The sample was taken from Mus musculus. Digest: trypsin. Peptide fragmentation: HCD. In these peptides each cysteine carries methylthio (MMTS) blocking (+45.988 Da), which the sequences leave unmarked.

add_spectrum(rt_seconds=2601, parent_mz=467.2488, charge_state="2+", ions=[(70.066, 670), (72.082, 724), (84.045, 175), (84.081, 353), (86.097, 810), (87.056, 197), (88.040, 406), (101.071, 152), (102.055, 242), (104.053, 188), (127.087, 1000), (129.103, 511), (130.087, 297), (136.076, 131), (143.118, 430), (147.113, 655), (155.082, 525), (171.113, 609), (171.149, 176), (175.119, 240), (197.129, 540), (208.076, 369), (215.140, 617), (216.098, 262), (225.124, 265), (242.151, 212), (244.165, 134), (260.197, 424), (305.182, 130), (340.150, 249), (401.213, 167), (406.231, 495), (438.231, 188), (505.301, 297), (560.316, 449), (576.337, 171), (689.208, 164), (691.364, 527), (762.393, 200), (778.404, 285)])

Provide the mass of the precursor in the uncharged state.
(m/z − 1.00728) × 2 = 932.483 Da.

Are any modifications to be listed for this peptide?
None to report.

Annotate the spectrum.
y1 147.113, y3 305.182, y4 406.231, y5 505.301, y6 576.337, y7 691.364, y1-18 129.103, y1-17 130.087, b2-18 225.124, b3-18 340.150, a1 102.055, a2 215.140, imm. V 72.082, imm. E-18 84.045, imm. K-17 84.081, imm. L/I 86.097, imm. D 88.040

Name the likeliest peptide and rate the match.
- ELDAVTSAK (prob. 99%)

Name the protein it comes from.
GRIP and coiled-coil domain-containing protein 2 (Gcc2, Q8CHG3), residues 837 to 845.

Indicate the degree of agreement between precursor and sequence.
Taking 467.2480 as the calculated m/z, the error equals +1.7 ppm.

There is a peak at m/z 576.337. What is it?
Ion y6 is the peak at m/z 576.337: the last 6 residues (AVTSAK), charge 1+.